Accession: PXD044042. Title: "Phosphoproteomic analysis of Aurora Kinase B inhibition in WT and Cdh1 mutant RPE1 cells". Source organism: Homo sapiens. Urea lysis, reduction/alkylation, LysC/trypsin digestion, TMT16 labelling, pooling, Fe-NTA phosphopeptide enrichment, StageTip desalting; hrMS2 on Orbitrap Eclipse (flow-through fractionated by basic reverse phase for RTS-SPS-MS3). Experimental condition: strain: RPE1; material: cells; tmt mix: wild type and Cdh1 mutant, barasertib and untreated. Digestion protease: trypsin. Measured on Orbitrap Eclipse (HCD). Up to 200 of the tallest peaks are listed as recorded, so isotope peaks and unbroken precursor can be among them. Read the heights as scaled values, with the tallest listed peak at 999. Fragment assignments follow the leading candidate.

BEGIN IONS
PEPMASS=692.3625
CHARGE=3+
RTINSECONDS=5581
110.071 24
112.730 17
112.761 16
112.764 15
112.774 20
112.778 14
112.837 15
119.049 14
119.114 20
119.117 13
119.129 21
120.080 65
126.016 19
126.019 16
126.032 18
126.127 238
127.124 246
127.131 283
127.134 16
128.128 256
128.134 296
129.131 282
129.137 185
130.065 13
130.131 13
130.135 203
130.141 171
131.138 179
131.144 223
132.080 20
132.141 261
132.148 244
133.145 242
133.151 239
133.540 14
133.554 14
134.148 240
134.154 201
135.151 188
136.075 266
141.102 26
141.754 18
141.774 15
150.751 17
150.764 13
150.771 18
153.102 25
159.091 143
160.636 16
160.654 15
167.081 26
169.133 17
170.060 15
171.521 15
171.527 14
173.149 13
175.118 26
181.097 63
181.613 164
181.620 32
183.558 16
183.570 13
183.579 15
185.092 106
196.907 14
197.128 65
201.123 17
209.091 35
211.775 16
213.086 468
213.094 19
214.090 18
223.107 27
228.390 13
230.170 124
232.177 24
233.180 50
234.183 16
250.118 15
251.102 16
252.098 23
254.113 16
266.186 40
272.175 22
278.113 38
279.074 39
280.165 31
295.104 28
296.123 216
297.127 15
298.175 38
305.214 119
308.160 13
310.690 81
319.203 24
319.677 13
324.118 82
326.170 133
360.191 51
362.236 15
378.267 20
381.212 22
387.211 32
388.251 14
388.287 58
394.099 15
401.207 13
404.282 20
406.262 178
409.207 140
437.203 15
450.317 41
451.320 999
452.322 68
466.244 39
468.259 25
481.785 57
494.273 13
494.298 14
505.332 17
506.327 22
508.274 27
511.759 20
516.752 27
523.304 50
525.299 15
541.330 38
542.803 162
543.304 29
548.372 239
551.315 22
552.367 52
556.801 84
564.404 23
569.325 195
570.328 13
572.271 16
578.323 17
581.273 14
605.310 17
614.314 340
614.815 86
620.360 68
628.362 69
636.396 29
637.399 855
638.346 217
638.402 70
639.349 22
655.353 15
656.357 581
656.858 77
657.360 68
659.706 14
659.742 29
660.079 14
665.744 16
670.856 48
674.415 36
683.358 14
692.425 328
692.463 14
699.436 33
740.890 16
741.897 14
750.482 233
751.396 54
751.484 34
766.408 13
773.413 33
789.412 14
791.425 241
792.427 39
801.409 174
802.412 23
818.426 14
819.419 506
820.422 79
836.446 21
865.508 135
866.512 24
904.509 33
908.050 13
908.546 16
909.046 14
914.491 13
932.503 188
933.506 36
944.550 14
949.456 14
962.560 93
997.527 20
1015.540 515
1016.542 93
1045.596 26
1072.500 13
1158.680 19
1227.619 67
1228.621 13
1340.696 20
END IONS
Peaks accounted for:
ion	m/z
y1	451.320
y2	637.399
y2++	319.203
y3	750.482
y4	865.508
y5	962.560
y5++	481.785
b1	406.262
b2	569.325
b3	656.357
b4	819.419
b5	932.503
y2-NH3++	310.690
y5-H2O	944.550
y6-H3PO4	1045.596
y6-H3PO4++	523.304
y7-H3PO4	1158.680
b2-H2O	551.315
b3-H2O	638.346
b4-H2O	801.409
b5-H2O	914.491
b6-H3PO4	1015.540
b8-H3PO4	1227.619
b9-H3PO4	1340.696
a1	378.267
a2	541.330
a3	628.362
a4	791.425
a5	904.509
p-H3PO4+++	659.706
int PD-CO	185.092
int PD	213.086
int YS-CO	223.107
int YS	251.102
int T(ph)P	279.074
int LT(ph)	295.104
int PDL	326.170
int T(ph)PD	394.099
immonium Y	136.075
immonium W	159.091
tag ion	305.214
reporter ion	126.127
reporter ion	127.124
reporter ion	127.131
reporter ion	127.134
reporter ion	128.128
reporter ion	128.134
reporter ion	129.131
reporter ion	129.137
reporter ion	130.131
reporter ion	130.135
reporter ion	130.141
reporter ion	131.138
reporter ion	131.144
reporter ion	132.141
reporter ion	132.148
reporter ion	133.145
reporter ion	133.151
reporter ion	134.148
reporter ion	134.154
reporter ion	135.151
int PD 13C	214.090
y1 13C	452.322
b2 13C	570.328
y2 13C	638.402
b3-H2O 13C	639.349
b3 13C	657.360
y3 13C	751.484
a4 13C	792.427
b4-H2O 13C	802.412
b4 13C	820.422
y4 13C	866.512
b5 13C	933.506
b6-H3PO4 13C	1016.542
b8-H3PO4 13C	1228.621
Putative IDs:
1) (tmtpro)-TYSYLT(ph)PDLWK(tmtpro) | 99%
Modified residues: a TMTpro tag on the N-terminus, phosphorylation on T6 and a TMTpro tag on K11 | Calculated monoisotopic mass: 2074.0673 Da | Precursor error: -0.8 ppm | Taxon: Homo sapiens | Observed mass: 2074.066 Da